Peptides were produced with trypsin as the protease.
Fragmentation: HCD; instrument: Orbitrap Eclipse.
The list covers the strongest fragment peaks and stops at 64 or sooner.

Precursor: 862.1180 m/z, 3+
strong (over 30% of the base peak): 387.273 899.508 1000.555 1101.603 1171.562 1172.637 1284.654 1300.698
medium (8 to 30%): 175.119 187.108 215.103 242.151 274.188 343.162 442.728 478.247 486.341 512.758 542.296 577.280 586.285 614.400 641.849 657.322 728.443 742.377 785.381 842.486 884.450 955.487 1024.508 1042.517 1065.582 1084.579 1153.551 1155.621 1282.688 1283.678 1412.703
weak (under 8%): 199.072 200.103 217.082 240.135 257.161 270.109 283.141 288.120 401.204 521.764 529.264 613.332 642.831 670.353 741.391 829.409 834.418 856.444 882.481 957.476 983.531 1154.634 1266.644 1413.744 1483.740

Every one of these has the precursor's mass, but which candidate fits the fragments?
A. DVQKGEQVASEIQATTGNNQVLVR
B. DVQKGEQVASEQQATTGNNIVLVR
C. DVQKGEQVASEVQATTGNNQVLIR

A = DVQKGEQVASEIQATTGNNQVLVR.

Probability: 99%
Fragment annotation: 899.508 (y8); 1101.603 (y10); 1000.555 (y9); 1172.637 (y11); 1171.562 (b11); 1300.698 (y12); 387.273 (y3); 1284.654 (b12); 175.119 (y1); 884.450 (b8); 955.487 (b9); 842.486 (y7); 785.381 (b7); 577.280 (b11-H2O 2+); 274.188 (y2); 1283.678 (y12-NH3); 478.247 (b9 2+); 486.341 (y4); 728.443 (y6); 742.377 (b14 2+); 442.728 (b8 2+); 657.322 (b6); 242.151 (int(IQ)); 187.108 (a2); 1155.621 (y11-NH3); 1282.688 (y12-H2O); 512.758 (b10-H2O 2+); 1042.517 (b10); 1153.551 (b11-H2O); 586.285 (b11 2+); 343.162 (b3); 215.103 (b2); 641.849 (y12-H2O 2+); 614.400 (y5); 1024.508 (b10-H2O); 1084.579 (y10-NH3); 542.296 (y10-H2O 2+); 1412.703 (b13); 217.082 (int(SE)); 856.444 (p-NH3 3+); 882.481 (y8-NH3); 1154.634 (y11-H2O); 834.418 (b16-H2O 2+); 1266.644 (b12-H2O); 983.531 (y9-NH3); 521.764 (b10 2+); 1483.740 (b14); 270.109 (int(ASE-H2O)); 288.120 (int(ASE)); 199.072 (int(SE-H2O)); 642.831 (b12 2+); 401.204 (int(ASEI)); 200.103 (int(QA)); 257.161 (y2-NH3)